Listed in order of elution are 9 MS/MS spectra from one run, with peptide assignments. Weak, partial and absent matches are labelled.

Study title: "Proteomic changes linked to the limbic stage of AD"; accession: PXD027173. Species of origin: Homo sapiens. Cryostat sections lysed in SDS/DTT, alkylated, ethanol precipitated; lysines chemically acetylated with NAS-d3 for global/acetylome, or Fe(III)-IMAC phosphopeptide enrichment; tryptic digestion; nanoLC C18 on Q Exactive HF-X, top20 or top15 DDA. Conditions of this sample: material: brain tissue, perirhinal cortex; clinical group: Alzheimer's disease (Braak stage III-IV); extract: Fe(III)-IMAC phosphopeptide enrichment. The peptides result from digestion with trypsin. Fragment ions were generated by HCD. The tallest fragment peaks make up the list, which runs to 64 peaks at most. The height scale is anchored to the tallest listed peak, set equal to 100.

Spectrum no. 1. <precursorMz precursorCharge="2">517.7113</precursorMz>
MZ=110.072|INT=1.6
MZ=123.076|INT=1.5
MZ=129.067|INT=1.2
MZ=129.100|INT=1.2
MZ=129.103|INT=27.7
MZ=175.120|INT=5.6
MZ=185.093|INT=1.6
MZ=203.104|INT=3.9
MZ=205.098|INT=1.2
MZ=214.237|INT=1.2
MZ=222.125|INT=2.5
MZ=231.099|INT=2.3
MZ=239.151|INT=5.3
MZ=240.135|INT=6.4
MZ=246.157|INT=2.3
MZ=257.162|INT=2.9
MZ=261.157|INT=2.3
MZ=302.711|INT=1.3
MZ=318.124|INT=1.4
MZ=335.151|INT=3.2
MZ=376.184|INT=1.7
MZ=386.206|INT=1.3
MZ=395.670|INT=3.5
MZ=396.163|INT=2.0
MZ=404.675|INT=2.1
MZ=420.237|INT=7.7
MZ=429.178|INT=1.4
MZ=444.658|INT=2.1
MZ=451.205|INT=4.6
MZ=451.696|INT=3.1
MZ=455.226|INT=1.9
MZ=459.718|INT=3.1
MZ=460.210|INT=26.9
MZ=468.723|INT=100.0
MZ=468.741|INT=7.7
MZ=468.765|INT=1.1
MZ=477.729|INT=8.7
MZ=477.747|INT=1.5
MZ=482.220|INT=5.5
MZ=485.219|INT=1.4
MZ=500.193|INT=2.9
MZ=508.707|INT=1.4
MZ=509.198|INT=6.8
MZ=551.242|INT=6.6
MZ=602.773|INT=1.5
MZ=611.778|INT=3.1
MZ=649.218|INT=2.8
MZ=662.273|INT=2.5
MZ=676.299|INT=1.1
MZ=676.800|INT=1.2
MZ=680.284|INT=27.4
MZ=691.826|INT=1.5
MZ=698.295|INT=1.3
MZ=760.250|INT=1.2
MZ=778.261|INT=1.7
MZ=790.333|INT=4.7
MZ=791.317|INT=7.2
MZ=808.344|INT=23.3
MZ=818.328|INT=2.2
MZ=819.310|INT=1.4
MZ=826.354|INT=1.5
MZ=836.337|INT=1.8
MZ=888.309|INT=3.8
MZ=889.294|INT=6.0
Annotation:
- 175.12: y1
- 335.15: y2
- 482.22: y3
- 649.22: y4
- 778.26: y5
- 257.16: b2
- 386.21: b3
- 318.12: y2-NH3
- 551.24: y4-H3PO4
- 680.28: y5-H3PO4
- 760.25: y5-H2O
- 808.34: y6-H3PO4
- 888.31: y6-H2O
- 889.29: y6-NH3
- 404.68: y6-H3PO4^2+
- 444.66: y6-H2O^2+
- 239.15: b2-H2O
- 240.14: b2-NH3
- 455.23: b4-H3PO4
- 468.72: prec-H3PO4^2+
- 508.71: prec-H2O^2+
- 509.20: prec-NH3^2+
Peptide matches:
- KQES(ph)FC(cam)R 99%
Monoisotopic mass: 1033.4052 Da
Precursor error: +2.7 ppm
Measured neutral mass: 1033.408 Da

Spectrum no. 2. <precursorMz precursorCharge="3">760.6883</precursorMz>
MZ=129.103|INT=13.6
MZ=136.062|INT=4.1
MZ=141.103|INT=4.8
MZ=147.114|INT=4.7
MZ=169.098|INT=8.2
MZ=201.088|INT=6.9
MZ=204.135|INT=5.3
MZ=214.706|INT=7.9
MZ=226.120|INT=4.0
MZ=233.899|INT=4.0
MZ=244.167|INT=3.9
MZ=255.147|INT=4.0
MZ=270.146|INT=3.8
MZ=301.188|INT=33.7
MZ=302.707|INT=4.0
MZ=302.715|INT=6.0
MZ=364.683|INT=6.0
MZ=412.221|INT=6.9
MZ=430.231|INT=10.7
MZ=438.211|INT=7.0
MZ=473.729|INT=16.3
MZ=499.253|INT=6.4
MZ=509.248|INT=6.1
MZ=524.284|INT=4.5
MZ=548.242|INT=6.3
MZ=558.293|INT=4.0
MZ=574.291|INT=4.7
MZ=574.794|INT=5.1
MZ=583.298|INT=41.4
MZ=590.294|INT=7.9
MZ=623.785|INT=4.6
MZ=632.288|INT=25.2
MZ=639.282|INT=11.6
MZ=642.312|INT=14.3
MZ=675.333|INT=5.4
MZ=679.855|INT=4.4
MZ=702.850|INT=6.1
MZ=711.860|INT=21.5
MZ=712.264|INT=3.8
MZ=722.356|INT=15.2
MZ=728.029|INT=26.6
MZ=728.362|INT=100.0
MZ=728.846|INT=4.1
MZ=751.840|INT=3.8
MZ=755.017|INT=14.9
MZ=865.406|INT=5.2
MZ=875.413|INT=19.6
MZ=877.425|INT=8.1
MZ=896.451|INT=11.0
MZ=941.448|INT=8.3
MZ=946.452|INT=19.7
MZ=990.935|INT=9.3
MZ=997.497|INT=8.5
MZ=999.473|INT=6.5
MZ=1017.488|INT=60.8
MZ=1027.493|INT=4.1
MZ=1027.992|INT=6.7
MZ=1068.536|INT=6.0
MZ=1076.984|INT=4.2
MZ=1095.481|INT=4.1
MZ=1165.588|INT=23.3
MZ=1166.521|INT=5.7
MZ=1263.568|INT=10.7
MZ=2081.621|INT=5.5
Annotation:
- 147.11: y1
- 204.14: y2
- 301.19: y3
- 430.23: y4
- 642.31: y6
- 1095.48: y10
- 548.24: y10^2+
- 1166.52: y11
- 1263.57: y12
- 632.29: y12^2+
- 574.29: b6
- 675.33: b7
- 875.41: b9
- 438.21: b9^2+
- 946.45: b10
- 473.73: b10^2+
- 1017.49: b11
- 509.25: b11^2+
- 129.10: y1-H2O
- 412.22: y4-H2O
- 896.45: y9-H3PO4
- 997.50: y10-H3PO4
- 499.25: y10-H3PO4^2+
- 1068.54: y11-H3PO4
- 1165.59: y12-H3PO4
- 583.30: y12-H3PO4^2+
- 1027.49: y22-H3PO4^2+
- 169.10: b2-NH3
- 728.36: b8-H2O
- 364.68: b8-H2O^2+
- 999.47: b11-H2O
- 941.45: b20-H3PO4^2+
- 728.03: prec-H3PO4^3+
- 755.02: prec-NH3^3+
- 201.09: AE internal
- 270.15: PAT internal
- 1027.99: y22-H3PO4^2+ isotope
Peptide matches:
- KGEGTTTAEAAPATGS(ph)KPDEPGK 90%
- KGEGTTTAEAAPAT(ph)GSKPDEPGK 5%
Monoisotopic mass: 2279.0319 Da
Precursor error: +4.9 ppm
Measured neutral mass: 2279.043 Da

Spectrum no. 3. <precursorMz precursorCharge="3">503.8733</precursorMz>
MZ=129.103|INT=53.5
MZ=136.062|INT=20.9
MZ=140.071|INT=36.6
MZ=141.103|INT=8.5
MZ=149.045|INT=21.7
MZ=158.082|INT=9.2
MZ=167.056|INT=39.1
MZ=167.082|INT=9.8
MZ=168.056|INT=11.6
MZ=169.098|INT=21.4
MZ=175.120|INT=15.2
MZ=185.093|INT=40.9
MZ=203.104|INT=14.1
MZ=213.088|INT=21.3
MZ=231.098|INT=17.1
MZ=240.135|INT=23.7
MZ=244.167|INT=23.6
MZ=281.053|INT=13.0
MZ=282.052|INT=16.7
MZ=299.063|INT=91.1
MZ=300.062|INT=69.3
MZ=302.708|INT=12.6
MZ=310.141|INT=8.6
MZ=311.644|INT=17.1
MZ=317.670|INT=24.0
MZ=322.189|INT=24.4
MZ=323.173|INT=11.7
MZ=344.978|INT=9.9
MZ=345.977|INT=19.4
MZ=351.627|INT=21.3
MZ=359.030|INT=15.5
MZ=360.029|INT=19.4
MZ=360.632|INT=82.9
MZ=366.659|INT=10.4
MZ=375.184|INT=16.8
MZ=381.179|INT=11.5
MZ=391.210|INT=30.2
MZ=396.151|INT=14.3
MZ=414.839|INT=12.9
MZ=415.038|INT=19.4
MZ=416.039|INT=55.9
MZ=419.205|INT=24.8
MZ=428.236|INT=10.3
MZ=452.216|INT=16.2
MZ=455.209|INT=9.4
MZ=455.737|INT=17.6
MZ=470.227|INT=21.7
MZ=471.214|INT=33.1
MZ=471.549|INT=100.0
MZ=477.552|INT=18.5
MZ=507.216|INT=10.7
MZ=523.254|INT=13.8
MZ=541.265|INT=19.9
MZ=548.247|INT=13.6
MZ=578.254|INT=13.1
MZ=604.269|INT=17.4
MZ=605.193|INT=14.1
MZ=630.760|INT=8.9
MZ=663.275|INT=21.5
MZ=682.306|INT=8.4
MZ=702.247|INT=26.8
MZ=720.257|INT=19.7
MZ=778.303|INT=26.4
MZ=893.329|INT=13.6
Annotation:
- 175.12: y1
- 322.19: y2
- 366.66: y5^2+
- 419.21: b3
- 548.25: b4
- 663.28: b5
- 778.30: b6
- 893.33: b7
- 317.67: y5-H3PO4^2+
- 375.18: y6-H3PO4^2+
- 391.21: a3
- 471.21: prec-H3PO4^3+
Peptide matches:
- RFDEDDDKS(ph)FR 99%
Monoisotopic mass: 1508.5933 Da
Precursor error: +3.2 ppm
Measured neutral mass: 1508.598 Da

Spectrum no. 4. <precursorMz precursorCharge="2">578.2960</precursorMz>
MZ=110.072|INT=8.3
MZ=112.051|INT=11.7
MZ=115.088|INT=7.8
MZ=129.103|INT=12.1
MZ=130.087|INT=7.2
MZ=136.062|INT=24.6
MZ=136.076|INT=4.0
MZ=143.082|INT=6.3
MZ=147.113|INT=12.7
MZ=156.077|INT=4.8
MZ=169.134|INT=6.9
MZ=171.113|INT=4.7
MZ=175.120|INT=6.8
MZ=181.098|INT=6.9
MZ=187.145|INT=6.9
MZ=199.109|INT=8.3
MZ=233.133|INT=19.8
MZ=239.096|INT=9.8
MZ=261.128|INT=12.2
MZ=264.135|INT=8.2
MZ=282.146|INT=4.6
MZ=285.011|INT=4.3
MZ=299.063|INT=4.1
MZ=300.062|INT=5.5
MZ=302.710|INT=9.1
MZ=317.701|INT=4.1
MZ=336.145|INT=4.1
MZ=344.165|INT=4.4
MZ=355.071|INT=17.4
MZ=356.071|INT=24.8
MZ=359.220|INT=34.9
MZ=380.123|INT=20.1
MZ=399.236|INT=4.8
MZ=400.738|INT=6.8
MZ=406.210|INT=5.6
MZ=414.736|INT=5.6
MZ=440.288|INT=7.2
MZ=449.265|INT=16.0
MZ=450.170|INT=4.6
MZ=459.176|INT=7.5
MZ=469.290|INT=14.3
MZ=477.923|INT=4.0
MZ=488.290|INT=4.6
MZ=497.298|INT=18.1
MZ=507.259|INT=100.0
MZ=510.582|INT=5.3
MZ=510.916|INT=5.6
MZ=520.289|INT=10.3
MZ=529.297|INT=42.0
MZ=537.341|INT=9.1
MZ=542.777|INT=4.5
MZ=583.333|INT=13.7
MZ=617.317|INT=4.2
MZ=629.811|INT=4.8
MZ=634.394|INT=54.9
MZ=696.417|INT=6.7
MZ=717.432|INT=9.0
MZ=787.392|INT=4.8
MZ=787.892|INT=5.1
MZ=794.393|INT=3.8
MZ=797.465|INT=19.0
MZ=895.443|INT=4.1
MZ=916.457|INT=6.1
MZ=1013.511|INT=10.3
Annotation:
- 147.11: y1
- 440.29: y4
- 537.34: y5
- 634.39: y6
- 317.70: y6^2+
- 916.46: y8
- 1013.51: y9
- 507.26: y9^2+
- 542.78: y10^2+
- 143.08: b2
- 129.10: y1-H2O
- 130.09: y1-NH3
- 717.43: y7-H3PO4
- 359.22: y7-H3PO4^2+
- 115.09: a2
- 171.11: PT-CO internal
- 181.10: PT-H2O internal
- 199.11: PT internal
- 380.12: PTT(ph) internal
- 488.29: PPPPV internal
Peptide matches:
- AAPTT(ph)PPPPVK 98%
Monoisotopic mass: 1154.5737 Da
Precursor error: +3.3 ppm
Measured neutral mass: 1154.577 Da

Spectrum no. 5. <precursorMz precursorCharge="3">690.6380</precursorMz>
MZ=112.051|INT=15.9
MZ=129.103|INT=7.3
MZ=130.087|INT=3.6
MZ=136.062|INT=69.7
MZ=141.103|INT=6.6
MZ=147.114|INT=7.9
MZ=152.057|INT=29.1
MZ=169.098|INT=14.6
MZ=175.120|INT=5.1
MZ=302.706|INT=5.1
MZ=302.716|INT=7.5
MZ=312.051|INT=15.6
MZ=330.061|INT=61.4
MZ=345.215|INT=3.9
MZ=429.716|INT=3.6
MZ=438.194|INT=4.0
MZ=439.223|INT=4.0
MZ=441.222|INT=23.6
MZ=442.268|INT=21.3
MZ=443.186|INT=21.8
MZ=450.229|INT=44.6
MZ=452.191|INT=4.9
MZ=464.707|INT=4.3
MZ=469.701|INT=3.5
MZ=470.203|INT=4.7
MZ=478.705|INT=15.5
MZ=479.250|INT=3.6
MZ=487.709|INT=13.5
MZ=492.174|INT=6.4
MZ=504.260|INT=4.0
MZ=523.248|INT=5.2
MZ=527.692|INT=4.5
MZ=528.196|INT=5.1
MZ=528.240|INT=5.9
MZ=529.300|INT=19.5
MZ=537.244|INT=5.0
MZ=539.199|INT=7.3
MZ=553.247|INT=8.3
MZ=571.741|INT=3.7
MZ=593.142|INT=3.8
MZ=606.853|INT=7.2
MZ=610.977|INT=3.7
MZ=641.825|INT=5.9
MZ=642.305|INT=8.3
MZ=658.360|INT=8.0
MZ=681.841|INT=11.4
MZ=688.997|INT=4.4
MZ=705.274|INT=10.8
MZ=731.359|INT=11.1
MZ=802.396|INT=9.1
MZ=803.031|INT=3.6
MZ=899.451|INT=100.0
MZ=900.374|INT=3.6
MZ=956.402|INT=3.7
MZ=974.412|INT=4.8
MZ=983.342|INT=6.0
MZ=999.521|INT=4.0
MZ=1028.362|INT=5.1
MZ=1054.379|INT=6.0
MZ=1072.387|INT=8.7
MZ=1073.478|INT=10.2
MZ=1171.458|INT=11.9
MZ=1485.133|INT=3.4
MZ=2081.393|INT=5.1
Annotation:
- 147.11: y1
- 345.22: y3
- 442.27: y4
- 529.30: y5
- 731.36: y7
- 802.40: y8
- 899.45: y9
- 450.23: y9^2+
- 539.20: b4
- 1072.39: b9
- 1171.46: b10
- 129.10: y1-H2O
- 130.09: y1-NH3
- 441.22: b4-H3PO4
- 705.27: b6-H3PO4
- 983.34: b8-H2O
- 452.19: b8-H3PO4^2+
- 492.17: b8-H2O^2+
- 974.41: b9-H3PO4
- 1054.38: b9-H2O
- 487.71: b9-H3PO4^2+
- 527.69: b9-H2O^2+
- 1073.48: b10-H3PO4
- 537.24: b10-H3PO4^2+
- 141.10: PA-CO internal
- 169.10: PA internal
- 528.20: b9-H2O^2+ isotope
Peptide matches:
- RS(ph)SQPS(ph)PTAVPASDSPPTK 50%
- RSS(ph)QPS(ph)PTAVPASDSPPTK 50%
Measured neutral mass: 2068.892 Da

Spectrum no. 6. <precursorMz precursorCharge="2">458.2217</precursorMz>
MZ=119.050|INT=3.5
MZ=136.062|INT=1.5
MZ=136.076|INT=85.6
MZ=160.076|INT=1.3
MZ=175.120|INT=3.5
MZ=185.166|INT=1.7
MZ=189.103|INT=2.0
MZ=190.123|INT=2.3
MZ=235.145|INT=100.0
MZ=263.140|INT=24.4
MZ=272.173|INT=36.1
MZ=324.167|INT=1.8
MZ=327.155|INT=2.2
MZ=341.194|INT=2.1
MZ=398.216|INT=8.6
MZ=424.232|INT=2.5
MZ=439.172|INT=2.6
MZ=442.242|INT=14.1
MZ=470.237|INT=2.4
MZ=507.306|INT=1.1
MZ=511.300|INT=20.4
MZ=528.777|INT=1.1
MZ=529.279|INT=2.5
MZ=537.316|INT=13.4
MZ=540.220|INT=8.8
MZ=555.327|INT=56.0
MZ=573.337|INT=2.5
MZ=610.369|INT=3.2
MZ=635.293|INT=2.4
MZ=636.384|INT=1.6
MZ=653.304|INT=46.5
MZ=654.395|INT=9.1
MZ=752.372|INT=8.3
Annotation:
- 175.12: y1
- 272.17: y2
- 439.17: y3
- 540.22: y4
- 653.30: y5
- 327.16: y5^2+
- 752.37: y6
- 263.14: b2
- 341.19: y3-H3PO4
- 442.24: y4-H3PO4
- 555.33: y5-H3PO4
- 635.29: y5-H2O
- 654.40: y6-H3PO4
- 235.15: a2
- 136.08: Y immonium
Peptide matches:
- YVLTS(ph)PR 99%
Monoisotopic mass: 914.4263 Da
Precursor error: +2.8 ppm
Measured neutral mass: 914.429 Da

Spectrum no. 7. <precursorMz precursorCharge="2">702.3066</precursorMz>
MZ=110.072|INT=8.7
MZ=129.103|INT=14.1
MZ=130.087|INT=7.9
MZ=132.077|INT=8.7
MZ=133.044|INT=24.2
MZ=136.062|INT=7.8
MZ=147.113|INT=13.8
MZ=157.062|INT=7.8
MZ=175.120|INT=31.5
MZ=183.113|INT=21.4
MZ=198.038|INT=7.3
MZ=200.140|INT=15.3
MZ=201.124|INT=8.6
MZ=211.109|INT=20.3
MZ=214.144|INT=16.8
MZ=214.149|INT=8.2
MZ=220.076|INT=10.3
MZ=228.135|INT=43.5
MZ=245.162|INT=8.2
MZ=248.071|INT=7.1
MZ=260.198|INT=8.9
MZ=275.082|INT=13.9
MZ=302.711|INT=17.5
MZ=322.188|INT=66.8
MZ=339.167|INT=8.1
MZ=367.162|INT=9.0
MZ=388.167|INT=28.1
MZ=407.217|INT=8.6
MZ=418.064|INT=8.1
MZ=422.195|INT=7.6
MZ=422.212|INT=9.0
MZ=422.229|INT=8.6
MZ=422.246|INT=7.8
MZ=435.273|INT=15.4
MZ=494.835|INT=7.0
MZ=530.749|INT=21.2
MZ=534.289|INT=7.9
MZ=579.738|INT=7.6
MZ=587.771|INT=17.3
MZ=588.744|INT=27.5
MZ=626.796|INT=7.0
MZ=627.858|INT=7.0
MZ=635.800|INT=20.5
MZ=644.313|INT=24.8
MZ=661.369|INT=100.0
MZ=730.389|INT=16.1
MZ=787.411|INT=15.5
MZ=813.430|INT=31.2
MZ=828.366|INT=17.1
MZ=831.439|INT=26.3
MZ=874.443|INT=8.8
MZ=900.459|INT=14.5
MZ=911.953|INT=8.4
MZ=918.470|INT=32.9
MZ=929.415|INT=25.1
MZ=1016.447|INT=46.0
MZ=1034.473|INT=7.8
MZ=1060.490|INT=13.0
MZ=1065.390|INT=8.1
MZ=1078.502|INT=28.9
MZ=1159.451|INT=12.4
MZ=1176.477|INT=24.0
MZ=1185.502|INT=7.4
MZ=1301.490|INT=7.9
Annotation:
- 175.12: y1
- 322.19: y2
- 435.27: y3
- 661.37: y5
- 828.37: y6
- 929.42: y7
- 1016.45: y8
- 1176.48: y9
- 588.74: y9^2+
- 228.14: b2
- 388.17: b3
- 730.39: y6-H3PO4
- 831.44: y7-H3PO4
- 918.47: y8-H3PO4
- 1078.50: y9-H3PO4
- 1159.45: y9-NH3
- 579.74: y9-H2O^2+
- 211.11: b2-NH3
- 1065.39: b9-NH3
- 200.14: a2
- 220.08: C(cam)S-CO internal
- 248.07: C(cam)S internal
- 275.08: NC(cam) internal
- 133.04: C(cam) immonium
Peptide matches:
- LNC(cam)STS(ph)PEIFR 99%
Monoisotopic mass: 1402.5952 Da
Precursor error: +2.4 ppm
Measured neutral mass: 1402.599 Da

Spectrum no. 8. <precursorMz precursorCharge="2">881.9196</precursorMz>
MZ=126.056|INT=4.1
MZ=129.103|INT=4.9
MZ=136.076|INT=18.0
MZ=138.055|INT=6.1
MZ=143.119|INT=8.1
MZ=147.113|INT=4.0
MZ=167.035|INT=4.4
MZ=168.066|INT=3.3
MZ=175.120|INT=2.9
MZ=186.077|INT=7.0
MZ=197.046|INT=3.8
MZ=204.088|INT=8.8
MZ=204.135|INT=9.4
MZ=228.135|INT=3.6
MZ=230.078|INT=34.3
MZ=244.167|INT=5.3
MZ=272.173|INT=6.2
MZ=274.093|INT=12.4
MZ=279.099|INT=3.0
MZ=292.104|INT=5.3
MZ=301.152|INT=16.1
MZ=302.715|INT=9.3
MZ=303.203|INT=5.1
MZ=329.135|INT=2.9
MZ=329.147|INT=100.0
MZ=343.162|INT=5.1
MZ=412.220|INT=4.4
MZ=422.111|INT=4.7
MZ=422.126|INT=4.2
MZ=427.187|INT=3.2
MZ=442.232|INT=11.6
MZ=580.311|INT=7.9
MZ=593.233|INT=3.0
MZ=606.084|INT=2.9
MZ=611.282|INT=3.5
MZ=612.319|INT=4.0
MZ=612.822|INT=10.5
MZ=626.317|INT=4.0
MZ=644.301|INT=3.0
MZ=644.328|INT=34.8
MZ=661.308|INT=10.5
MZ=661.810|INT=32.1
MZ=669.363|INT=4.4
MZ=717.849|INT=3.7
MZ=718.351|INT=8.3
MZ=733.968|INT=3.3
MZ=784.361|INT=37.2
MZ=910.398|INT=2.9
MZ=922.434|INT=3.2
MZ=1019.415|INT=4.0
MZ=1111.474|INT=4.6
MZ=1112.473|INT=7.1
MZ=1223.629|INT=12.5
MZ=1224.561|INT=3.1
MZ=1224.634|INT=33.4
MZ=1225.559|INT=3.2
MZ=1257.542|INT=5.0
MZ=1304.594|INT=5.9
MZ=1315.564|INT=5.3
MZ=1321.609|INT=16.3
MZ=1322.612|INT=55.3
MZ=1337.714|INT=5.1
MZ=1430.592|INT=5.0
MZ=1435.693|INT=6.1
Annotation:
- 147.11: y1
- 204.14: y2
- 303.20: y3
- 644.33: y6
- 910.40: y8
- 1111.47: y10
- 1224.56: y11
- 1321.61: y12
- 661.31: y12^2+
- 717.85: y13^2+
- 230.08: b2
- 329.15: b3
- 442.23: b4
- 129.10: y1-H2O
- 626.32: y6-H2O
- 1223.63: y12-H3PO4
- 1304.59: y12-NH3
- 612.32: y12-H3PO4^2+
- 301.15: a3
- 412.22: PLSN internal
- 1225.56: y11 isotope
Peptide matches:
- NDVLPLSNS(ph)VPEDVGK 90%
- NDVLPLS(ph)NSVPEDVGK 5%
Monoisotopic mass: 1761.8186 Da
Precursor error: +3.4 ppm
Measured neutral mass: 1761.825 Da

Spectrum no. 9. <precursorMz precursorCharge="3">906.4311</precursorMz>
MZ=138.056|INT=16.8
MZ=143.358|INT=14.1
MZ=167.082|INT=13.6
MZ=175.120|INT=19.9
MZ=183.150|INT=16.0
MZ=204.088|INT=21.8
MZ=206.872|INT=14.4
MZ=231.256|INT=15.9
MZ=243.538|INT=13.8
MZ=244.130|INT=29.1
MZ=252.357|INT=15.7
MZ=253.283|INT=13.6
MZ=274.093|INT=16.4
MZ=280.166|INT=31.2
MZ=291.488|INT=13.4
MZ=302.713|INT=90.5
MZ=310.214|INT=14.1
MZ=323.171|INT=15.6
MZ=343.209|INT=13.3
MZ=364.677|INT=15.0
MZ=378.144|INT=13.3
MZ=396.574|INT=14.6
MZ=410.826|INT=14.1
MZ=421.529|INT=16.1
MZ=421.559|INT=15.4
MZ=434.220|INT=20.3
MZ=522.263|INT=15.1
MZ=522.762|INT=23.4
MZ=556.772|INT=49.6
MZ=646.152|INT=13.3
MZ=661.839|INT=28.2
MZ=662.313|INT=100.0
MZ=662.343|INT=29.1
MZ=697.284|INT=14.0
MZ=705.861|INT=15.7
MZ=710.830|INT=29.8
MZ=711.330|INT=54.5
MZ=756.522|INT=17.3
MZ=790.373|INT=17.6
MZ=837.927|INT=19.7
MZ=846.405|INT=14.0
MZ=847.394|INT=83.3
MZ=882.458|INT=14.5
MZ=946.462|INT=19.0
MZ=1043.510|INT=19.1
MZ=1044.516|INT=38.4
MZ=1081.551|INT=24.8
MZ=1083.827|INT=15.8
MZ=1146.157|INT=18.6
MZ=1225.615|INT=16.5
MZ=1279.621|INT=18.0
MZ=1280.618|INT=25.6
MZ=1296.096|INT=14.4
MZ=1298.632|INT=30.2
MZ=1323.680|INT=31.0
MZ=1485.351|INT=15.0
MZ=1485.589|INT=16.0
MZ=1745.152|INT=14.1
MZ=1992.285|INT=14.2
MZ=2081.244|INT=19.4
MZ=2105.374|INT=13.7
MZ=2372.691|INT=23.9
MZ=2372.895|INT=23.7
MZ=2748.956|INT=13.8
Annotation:
- 175.12: y1
- 434.22: y4
- 662.31: y6
- 790.37: y7
- 847.39: y8
- 946.46: y9
- 1043.51: y10
- 522.26: y10^2+
- 710.83: y13^2+
- 1081.55: b10
- 556.77: y11-H3PO4^2+
- 1225.62: y12-H3PO4
- 661.84: y13-H3PO4^2+
- 1279.62: b12-H2O
- 183.15: a2
- 310.21: PIV internal
- 378.14: PLS(ph) internal
- 662.34: y13-H3PO4^2+ isotope
- 1280.62: b12-H2O isotope
Peptide matches:
- IPIVAQNSEEESPLS(ph)PVGQPMGMAR 90%
Monoisotopic mass: 2716.2602 Da
Precursor error: +4.2 ppm
Measured neutral mass: 2716.271 Da